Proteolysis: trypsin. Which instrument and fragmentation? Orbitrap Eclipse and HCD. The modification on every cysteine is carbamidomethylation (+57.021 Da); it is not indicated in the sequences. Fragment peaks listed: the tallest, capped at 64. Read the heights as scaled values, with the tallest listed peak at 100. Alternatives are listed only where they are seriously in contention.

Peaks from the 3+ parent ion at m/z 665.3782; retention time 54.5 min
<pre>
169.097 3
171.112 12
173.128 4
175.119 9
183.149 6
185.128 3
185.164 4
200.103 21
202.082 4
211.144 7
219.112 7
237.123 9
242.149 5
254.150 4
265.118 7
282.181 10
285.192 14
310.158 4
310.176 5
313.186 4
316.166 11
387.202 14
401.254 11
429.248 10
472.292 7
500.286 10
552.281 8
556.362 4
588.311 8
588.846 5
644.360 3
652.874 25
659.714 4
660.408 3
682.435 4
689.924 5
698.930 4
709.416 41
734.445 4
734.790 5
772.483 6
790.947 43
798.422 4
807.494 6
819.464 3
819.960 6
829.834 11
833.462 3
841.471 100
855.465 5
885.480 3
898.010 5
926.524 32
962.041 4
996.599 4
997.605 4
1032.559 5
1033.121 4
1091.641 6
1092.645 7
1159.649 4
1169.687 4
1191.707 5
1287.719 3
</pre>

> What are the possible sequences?
AAGITYIQYSNIAARILR
Assignment confidence: 0.99

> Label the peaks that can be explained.
int. GI at 171.112 | y1 at 175.119 | int. IA at 185.128 | b3 at 200.103 | int. SN at 202.082 | int. TY-CO at 237.123 | int. IQ at 242.149 | int. TY at 265.118 | a4 at 285.192 | b4 at 313.186 | y10(2+) at 588.846 | y11-NH3(2+) at 644.360 | y11(2+) at 652.874 | y6-NH3 at 682.435 | y12(2+) at 709.416 | y13(2+) at 790.947 | y14(2+) at 841.471 | y15(2+) at 898.010 | y16(2+) at 926.524 | y17(2+) at 962.041 | y9-NH3 at 996.599 | y9-NH3 13C at 997.605 | y10-NH3 at 1159.649 | y11-NH3 at 1287.719

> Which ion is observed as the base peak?
m/z 841.471 is assigned as y14(2+), that is, the last 14 residues (TYIQYSNIAARILR), charge 2+.

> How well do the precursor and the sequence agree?
Calculation gives m/z 665.3776, hence an error of +0.9 ppm.

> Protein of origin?
Protein stunted (sun, Q9VXN2), residues 6 to 23.